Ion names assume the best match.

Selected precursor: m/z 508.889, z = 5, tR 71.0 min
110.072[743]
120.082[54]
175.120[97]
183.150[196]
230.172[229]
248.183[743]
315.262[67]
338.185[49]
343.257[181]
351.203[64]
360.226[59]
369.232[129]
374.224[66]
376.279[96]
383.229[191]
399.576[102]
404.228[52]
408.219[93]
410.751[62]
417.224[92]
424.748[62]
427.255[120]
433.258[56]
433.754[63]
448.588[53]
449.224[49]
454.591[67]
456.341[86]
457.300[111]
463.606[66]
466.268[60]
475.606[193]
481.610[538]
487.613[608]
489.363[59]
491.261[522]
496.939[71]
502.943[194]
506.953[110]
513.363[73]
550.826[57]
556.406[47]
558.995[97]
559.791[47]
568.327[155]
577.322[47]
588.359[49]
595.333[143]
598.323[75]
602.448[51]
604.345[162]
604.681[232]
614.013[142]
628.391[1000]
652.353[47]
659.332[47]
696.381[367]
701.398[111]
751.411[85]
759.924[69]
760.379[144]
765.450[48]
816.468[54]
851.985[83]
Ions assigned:
  175.120 y1 +R
  404.228 y4 +SAA
  491.261 y5 +S
  604.345 y6 +I
  701.398 y7 +P
  351.203 y7++
  550.826 b6++
  759.924 b9++ +FRD
  506.953 b9+++
  816.468 b10++ +I
  851.985 b11++ +A
  568.327 b11+++
  614.013 b12+++ +H
  751.411 b9-NH3++
  110.072 imm H
  120.082 imm F
  230.172 cleaved tag
Leading candidate: [TMT6plex]-K[TMT6plex]TPEGEFRDIAHPISSAAR
Reliability: 99%
Elemental formula: C106[13C]8H184N30[15N]2O33
Monoisotopic mass: 2539.3913 Da
Bond coverage: 9 of 18
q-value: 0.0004
Measured neutral mass: 2539.409 Da
Order not fixed by the main ion series: K1-E6, F7-D9, S16-A18

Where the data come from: The sample was prepared from Desulfitobacterium hafniense DCB-2. Sample conditions: strain: DCB-2; material: cells; extract: OFF-Gel peptide fraction; fraction: 09. The sample was digested using trypsin. MS2 spectra: HCD, acquired on Orbitrap Fusion Lumos.